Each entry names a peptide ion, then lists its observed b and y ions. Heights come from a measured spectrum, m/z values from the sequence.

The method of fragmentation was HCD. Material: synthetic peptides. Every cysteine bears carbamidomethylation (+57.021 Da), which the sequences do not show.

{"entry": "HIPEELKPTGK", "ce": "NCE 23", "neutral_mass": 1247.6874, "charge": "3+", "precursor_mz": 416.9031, "Mz": [147.11, 201.62, 204.13, 251.15, 265.67, 305.18, 322.21, 386.73, 402.23, 451.25, 477.25, 499.78, 530.33, 551.80, 556.32, 606.29, 643.41, 719.37, 772.46, 901.50], "relInt": [4, 2, 4, 51, 3, 2, 23, 5, 44, 2, 8, 100, 8, 6, 15, 19, 4, 13, 4, 2], "ann": ["y1", "y4^2", "y2", "b2", "y5^2", "y3", "y6^2", "y7^2", "y4", "y8^2", "b4", "y9^2", "y5", "b10^2", "y10^2", "b5", "y6", "b6", "y7", "y8"]}

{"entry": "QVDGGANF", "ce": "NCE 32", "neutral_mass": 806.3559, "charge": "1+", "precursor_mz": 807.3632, "Mz": [228.13, 280.13, 343.16, 457.20, 528.24, 580.24], "relInt": [52, 100, 36, 33, 39, 39], "ann": ["b2", "y2", "b3", "b5", "b6", "y6"]}

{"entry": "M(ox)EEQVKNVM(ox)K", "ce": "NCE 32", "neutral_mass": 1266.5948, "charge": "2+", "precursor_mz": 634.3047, "Mz": [147.11, 277.09, 294.15, 393.22, 406.13, 496.27, 507.26, 534.19, 560.79, 633.25, 635.35, 734.42, 862.48, 974.46, 991.52, 1120.57], "relInt": [81, 100, 88, 25, 94, 56, 81, 38, 25, 31, 94, 50, 44, 38, 50, 31], "ann": ["y1", "b2", "y2", "y3", "b3", "y8^2", "y4", "b4", "y9^2", "b5", "y5", "y6", "y7", "b8", "y8", "y9"]}

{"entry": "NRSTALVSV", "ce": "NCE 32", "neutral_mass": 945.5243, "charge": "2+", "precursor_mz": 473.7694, "Mz": [118.09, 205.12, 271.15, 304.19, 415.23, 459.23, 530.27, 643.35, 742.42, 829.45], "relInt": [21, 66, 2, 2, 2, 2, 31, 100, 57, 9], "ann": ["y1", "y2", "b2", "y3", "b8^2", "b4", "b5", "b6", "b7", "b8"]}

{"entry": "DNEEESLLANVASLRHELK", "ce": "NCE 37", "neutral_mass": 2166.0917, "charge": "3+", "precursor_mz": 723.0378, "Mz": [147.11, 230.08, 260.20, 359.12, 389.24, 398.25, 477.28, 488.16, 526.30, 526.81, 583.84, 619.35, 675.90, 682.40, 732.44, 775.95, 795.48, 840.48, 882.52, 905.00, 953.55, 969.52, 1052.62, 1166.66, 1237.70, 1350.79, 1463.87], "relInt": [25, 100, 25, 33, 4, 5, 4, 5, 15, 7, 17, 36, 30, 16, 13, 21, 10, 13, 44, 4, 89, 4, 26, 46, 54, 21, 4], "ann": ["y1", "b2", "y2", "b3", "y3", "y6^2", "y8^2", "b4", "y4", "y9^2", "y10^2", "y11^2", "y12^2", "y5", "y13^2", "y14^2", "y6", "y15^2", "y7", "y16^2", "y8", "y17^2", "y9", "y10", "y11", "y12", "y13"]}

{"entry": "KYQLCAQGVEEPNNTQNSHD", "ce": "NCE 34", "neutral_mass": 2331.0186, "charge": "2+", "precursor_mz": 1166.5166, "Mz": [271.10, 292.17, 358.14, 420.22, 472.18, 533.31, 600.24, 693.34, 701.28, 764.38, 815.33, 892.43, 929.37, 949.46, 1026.42, 1031.47, 1048.52, 1100.00, 1155.47, 1177.57, 1284.51, 1306.61, 1383.58, 1440.60], "relInt": [70, 11, 37, 33, 39, 29, 20, 16, 31, 26, 20, 32, 8, 12, 100, 6, 25, 4, 16, 17, 15, 24, 5, 13], "ann": ["y2", "b2", "y3", "b3", "y4", "b4", "y5", "b5", "y6", "b6", "y7", "b7", "y8", "b8", "y9", "b18^2", "b9", "b19^2", "y10", "b10", "y11", "b11", "y12", "y13"]}

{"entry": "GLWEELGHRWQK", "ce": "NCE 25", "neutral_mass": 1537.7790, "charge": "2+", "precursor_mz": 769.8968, "Mz": [147.11, 275.17, 357.19, 461.25, 486.23, 527.28, 539.78, 591.80, 615.28, 617.35, 632.81, 684.84, 696.84, 728.36, 741.39, 754.41, 785.38, 811.43, 922.44, 924.52, 1053.56, 1078.54, 1182.60, 1264.62, 1368.68, 1392.68], "relInt": [9, 14, 14, 23, 14, 9, 5, 23, 18, 27, 9, 77, 100, 9, 9, 27, 9, 68, 18, 36, 27, 23, 18, 18, 5, 5], "ann": ["y1", "y2", "b3", "y3", "b4", "y8^2", "b9^2", "y9^2", "b5", "y4", "b10^2", "y10^2", "b11^2", "b6", "y11^2", "y5", "b7", "y6", "b8", "y7", "y8", "b9", "y9", "b10", "y10", "b11"]}

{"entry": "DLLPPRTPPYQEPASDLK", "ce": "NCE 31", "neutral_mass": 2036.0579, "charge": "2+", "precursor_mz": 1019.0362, "Mz": [147.11, 229.12, 260.20, 342.20, 462.26, 630.35, 793.46, 848.44, 904.98, 961.52, 1244.62, 1278.68, 1407.73], "relInt": [19, 50, 62, 12, 19, 62, 12, 100, 6, 19, 19, 19, 38], "ann": ["y1", "b2", "y2", "b3", "y4", "y6", "b7", "y15^2", "y16^2", "y17^2", "y11", "b11", "b12"]}

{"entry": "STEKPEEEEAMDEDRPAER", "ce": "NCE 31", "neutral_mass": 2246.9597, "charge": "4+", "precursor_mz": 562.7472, "Mz": [175.12, 189.09, 314.68, 372.19, 401.18, 436.71, 446.22, 465.71, 472.25, 494.23, 530.23, 559.75, 595.27, 601.59, 628.35, 644.29, 659.79, 672.32, 687.30, 720.98, 724.31, 788.83, 801.36, 853.35, 901.88, 930.41, 965.93, 1059.45], "relInt": [19, 27, 24, 17, 3, 36, 2, 2, 12, 45, 3, 64, 100, 20, 5, 18, 72, 9, 10, 7, 39, 14, 14, 9, 84, 10, 2, 4], "ann": ["y1", "b2", "y5^2", "y6^2", "b7^2", "y7^2", "b4", "b8^2", "y4", "y8^2", "b9^2", "y9^2", "y10^2", "y15^3", "y5", "y16^3", "y11^2", "b6", "y17^3", "y18^3", "y12^2", "y13^2", "b7", "y14^2", "y15^2", "b8", "y16^2", "b9"]}

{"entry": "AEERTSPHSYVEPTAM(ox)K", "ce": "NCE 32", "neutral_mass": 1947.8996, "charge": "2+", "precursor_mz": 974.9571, "Mz": [294.15, 365.19, 454.71, 498.23, 563.29, 579.76, 629.30, 674.31, 692.33, 693.82, 742.34, 791.40, 792.87, 828.39, 874.92, 901.90, 908.42, 995.45, 1041.49, 1158.52, 1257.59, 1386.63, 1584.73, 1655.77], "relInt": [20, 13, 6, 14, 46, 16, 12, 23, 7, 49, 9, 6, 10, 12, 12, 7, 20, 12, 6, 17, 39, 100, 7, 8], "ann": ["y2", "y3", "b8^2", "b9^2", "y5", "b10^2", "b11^2", "b6", "y6", "b12^2", "b13^2", "y7", "b14^2", "b15^2", "y15^2", "b16^2", "b8", "b9", "y9", "b10", "b11", "b12", "b14", "b15"]}

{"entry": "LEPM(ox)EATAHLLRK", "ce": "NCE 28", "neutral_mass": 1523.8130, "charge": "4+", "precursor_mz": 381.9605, "Mz": [147.11, 243.13, 265.19, 303.21, 333.72, 340.19, 369.24, 416.30, 419.77, 428.24, 455.29, 487.22, 519.81, 529.38, 593.32, 616.26, 666.44, 737.48, 838.53], "relInt": [17, 34, 4, 4, 60, 10, 22, 29, 100, 56, 45, 12, 23, 49, 17, 14, 16, 6, 3], "ann": ["y1", "b2", "y4^2", "y2", "y5^2", "b3", "y6^2", "y3", "y7^2", "y11^3", "y8^2", "b4", "y9^2", "y4", "y10^2", "b5", "y5", "y6", "y7"]}